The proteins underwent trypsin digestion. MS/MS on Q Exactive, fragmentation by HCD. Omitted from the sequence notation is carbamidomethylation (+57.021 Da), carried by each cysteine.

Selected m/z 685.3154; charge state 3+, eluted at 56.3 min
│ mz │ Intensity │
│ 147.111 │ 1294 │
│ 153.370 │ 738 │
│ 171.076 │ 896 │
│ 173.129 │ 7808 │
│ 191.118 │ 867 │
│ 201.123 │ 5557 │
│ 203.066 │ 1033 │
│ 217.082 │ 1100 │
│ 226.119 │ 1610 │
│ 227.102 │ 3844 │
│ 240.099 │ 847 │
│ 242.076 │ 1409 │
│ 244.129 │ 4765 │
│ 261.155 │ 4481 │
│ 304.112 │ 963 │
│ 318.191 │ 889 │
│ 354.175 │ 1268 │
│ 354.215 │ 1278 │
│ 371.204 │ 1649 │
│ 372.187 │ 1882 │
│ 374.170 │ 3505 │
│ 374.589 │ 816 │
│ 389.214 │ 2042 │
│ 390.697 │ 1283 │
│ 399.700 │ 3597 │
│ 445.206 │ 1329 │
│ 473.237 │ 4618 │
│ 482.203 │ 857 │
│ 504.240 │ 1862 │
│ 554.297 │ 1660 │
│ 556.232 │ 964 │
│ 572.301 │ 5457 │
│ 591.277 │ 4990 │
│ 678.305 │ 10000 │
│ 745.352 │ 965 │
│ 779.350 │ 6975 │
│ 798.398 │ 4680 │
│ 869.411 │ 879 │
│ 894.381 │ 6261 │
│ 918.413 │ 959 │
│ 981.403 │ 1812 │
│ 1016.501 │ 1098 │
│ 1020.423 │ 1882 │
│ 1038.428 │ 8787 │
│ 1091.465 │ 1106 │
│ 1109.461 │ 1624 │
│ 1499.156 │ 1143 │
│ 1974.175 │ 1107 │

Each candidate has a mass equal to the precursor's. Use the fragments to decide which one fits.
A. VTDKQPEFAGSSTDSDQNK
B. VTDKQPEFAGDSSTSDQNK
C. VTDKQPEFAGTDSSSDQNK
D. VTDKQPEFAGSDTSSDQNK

D, i.e. VTDKQPEFAGSDTSSDQNK.

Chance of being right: 99%
Peak assignments: y6 678.305 | y10 1038.428 | a2 173.129 | y7 779.350 | y8 894.381 | b2 201.123 | b5 572.301 | y5 591.277 | y2-NH3 244.129 | b7 798.398 | b8++ 473.237 | y2 261.155 | internal PE 227.102 | b7++ 399.700 | internal PEF 374.170 | y3 389.214 | y3-NH3 372.187 | y10-H2O 1020.423 | y4 504.240 | y9 981.403 | b5-H2O 554.297 | y3-H2O 371.204 | y11 1109.461 | internal QP 226.119 | internal PEFA 445.206 | y1 147.111 | b7-H2O++ 390.697 | internal KQP 354.215 | y11-H2O 1091.465 | internal TD 217.082 | b9 1016.501 | internal SD 203.066 | internal SDT 304.112 | y17-H2O++ 918.413 | y9-H2O++ 482.203